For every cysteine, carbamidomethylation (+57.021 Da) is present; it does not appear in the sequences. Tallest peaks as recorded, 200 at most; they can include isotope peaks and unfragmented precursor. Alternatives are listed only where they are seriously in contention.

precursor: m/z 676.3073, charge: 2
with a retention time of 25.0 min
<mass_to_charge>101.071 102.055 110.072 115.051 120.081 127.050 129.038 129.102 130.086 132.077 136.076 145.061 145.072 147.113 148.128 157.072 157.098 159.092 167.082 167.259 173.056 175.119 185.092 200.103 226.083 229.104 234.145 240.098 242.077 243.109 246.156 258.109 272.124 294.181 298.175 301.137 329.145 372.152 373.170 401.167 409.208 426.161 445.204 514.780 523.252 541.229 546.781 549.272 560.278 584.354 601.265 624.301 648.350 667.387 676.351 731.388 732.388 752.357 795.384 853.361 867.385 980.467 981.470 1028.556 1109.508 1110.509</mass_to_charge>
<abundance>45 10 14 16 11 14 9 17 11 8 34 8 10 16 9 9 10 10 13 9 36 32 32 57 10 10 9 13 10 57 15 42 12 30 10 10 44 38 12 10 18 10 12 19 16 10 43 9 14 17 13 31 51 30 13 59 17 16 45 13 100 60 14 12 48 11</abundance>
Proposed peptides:
#1 (+43.01)-AQEIDQTNDFK (confidence 0.85)
Molecular formula: C56H86N16O23
Matched intensity: 39%
Backbone bonds with an ion: 10 of 10
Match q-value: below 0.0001
Source protein: Isovaleryl-CoA dehydrogenase, mitochondrial (Ivd, Q9JHI5)
Protein positions: 66-76
Organism: Mus musculus
Observed mass: 1350.600 Da
Residues the ladder does not order: none
Annotated peaks: 867.385 y7+, 980.467 y8+, 243.109 b2+, 1109.508 y9+, 101.071 imm Q, 372.152 b3+, 624.301 y5+, 294.181 y2+, 409.208 y3+, 129.102 y1-H2O+, 523.252 y4+, 147.113 y1+, 752.357 y6+, 115.051 b1+, 981.470 y8+ isotope, 120.081 imm F, 1110.509 y9+ isotope, 130.086 y1-NH3+, 102.055 imm E, 226.083 b2-NH3+

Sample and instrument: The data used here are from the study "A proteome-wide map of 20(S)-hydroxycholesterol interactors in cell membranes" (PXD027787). The sample analysed here came from Mus musculus. Protein digestion was performed with trypsin. Fragmentation: HCD.